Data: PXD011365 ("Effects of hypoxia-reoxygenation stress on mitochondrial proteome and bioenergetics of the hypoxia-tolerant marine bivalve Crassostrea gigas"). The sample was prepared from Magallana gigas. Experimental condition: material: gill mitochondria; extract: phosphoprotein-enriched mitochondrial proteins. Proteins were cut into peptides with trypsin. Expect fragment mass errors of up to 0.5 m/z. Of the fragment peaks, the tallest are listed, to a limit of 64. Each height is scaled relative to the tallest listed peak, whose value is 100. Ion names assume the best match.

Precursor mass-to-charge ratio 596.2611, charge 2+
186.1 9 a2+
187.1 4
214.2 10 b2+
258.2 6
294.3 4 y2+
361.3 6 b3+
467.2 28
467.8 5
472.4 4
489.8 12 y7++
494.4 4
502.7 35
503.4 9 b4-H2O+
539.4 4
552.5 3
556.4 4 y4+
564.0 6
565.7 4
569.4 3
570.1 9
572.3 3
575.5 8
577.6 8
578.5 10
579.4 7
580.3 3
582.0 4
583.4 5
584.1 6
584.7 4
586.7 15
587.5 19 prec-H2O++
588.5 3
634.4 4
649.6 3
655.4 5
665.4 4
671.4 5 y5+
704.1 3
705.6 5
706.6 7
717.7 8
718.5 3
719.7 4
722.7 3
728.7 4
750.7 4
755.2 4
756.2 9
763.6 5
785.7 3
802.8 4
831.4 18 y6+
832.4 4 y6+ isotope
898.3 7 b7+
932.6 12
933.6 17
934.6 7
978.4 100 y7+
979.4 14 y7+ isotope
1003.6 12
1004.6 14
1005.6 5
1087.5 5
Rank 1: NVFC(cam)DFDFK - very high
Elemental formula: C55H74N12O16S
Monoisotopic mass: 1190.5066 Da
Precursor mass error: +0.8 ppm
Cleavages seen: 5 of 8
Measured neutral mass: 1190.508 Da